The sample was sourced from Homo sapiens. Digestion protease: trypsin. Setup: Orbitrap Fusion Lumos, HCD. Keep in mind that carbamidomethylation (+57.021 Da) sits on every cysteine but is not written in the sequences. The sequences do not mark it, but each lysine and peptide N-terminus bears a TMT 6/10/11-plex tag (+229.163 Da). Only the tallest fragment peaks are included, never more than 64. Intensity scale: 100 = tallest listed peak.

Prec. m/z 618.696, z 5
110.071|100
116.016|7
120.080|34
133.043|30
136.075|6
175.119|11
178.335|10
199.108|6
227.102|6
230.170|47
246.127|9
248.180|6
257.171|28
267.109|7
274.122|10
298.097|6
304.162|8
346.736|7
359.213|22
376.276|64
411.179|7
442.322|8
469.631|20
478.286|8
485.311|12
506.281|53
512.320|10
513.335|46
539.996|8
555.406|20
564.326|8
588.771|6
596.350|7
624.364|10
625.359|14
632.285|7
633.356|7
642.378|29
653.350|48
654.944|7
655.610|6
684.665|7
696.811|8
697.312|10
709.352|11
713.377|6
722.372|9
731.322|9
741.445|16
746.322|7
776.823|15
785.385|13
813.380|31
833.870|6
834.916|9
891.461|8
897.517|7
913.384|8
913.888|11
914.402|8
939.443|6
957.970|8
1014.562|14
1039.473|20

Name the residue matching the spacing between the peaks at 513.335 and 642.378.
Gap: 129.043 | Match: glutamate (E) | Residue mass: 129.043

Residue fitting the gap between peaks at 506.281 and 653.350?
The two peaks differ by 147.069; this matches phenylalanine (F), residue mass 147.068.

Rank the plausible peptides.
1. EFFCPEHSECICHICLVEHK - 0.99

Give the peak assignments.
110.071: imm(H)
376.276: y1
506.281: b2
653.350: b3
230.170: cleaved tag
513.335: y2
120.080: imm(F)
813.380: b4
133.043: imm(C(cam))
642.378: y3
257.171: y2^2
359.213: b1
1039.473: b6
741.445: y4
776.823: b10^2
625.359: a3
1014.562: y6
785.385: a4
913.888: b12^2+i
697.312: b9^2+i
274.122: internal CI
624.364: y3-H2O
246.127: internal CI-CO
478.286: a2
564.326: y7^2
913.384: b12^2
696.811: b9^2
654.944: b13^3
632.285: b8^2
267.109: internal EH
411.179: internal ICH
199.108: internal PE-CO
298.097: internal CH
588.771: b7^2
227.102: internal PE

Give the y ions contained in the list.
y1, y2, y3, y4, y6 and y7.

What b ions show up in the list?
b1, b2, b3, b4, b6, b7, b8, b9, b10, b12 and b13.